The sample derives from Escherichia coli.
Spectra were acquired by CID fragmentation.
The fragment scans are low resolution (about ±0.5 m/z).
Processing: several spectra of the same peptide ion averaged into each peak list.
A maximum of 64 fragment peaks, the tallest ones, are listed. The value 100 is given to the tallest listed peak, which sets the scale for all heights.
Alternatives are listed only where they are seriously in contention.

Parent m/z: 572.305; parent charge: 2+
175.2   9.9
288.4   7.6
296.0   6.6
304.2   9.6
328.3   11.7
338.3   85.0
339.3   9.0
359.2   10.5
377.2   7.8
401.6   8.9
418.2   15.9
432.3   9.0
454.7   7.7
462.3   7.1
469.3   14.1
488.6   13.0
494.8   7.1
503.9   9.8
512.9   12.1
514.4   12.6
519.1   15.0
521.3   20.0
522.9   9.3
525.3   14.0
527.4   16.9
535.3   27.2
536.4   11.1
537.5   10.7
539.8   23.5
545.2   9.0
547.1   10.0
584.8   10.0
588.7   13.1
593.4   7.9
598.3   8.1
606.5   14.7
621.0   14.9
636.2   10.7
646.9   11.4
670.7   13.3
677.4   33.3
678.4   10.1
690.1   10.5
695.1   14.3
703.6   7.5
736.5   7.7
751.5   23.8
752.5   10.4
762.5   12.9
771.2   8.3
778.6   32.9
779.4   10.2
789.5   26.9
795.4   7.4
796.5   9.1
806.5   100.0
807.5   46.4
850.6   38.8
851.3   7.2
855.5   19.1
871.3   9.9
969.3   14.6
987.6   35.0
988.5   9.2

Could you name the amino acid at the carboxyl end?
R = arginine.

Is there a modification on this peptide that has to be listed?
No, none to report.

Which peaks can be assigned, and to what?
b8 806.5
y2 338.3
b8 M+1 807.5
y8 850.6
y9 987.6
b7 677.4
b8-NH3 789.5
y7 751.5
y4-NH3 521.3
b6 606.5
y7 M+1 752.5
b7 M+1 678.4
y1 175.2
y9 M+1 988.5
b4-H2O 432.3

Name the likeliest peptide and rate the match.
RHVGGVAEYR
Certainty: very strong

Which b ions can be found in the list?
b6, b7 and b8.

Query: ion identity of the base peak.
The ion at m/z 806.5 is b8, corresponding to the first 8 residues (RHVGGVAE), charge 1+.

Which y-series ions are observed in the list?
y1, y2, y7, y8 and y9.

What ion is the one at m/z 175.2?
m/z: 175.2 | Ion: y1 | Description: the last residue (R), charge 1+